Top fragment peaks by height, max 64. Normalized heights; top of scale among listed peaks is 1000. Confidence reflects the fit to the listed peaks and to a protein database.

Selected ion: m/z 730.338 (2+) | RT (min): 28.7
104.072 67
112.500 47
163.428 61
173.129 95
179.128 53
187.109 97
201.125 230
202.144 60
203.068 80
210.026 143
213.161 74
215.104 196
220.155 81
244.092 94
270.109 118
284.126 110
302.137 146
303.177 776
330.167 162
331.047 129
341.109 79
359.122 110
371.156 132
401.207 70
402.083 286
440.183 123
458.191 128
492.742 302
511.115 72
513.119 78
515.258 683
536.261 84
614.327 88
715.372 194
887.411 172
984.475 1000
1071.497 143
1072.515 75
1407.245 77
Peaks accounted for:
- 173.129: internal-TV-28
- 187.109: a2
- 201.125: internal-TV
- 203.068: internal-DS
- 215.104: b2
- 244.092: internal-DQ
- 270.109: internal-PGD
- 284.126: b3-18
- 302.137: b3
- 303.177: y2
- 371.156: b4-18
- 458.191: b5-18
- 492.742: y9^2
- 515.258: y4
- 536.261: y10^2
- 614.327: y5
- 715.372: y6
- 887.411: y8
- 984.475: y9
- 1071.497: y10
Top candidate: VDSSSPGDTVPDQR [0.99]
Modified residues: none
Calculated monoisotopic mass: 1458.6587 Da
Share of listed intensity explained: 72%
Bonds covered: 9 of 13
Measured neutral mass: 1458.661 Da

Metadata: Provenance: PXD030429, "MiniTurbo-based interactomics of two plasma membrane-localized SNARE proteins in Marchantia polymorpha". The sample was obtained from Marchantia polymorpha. The proteins had been digested by trypsin. Which instrument and fragmentation? Q Exactive and HCD.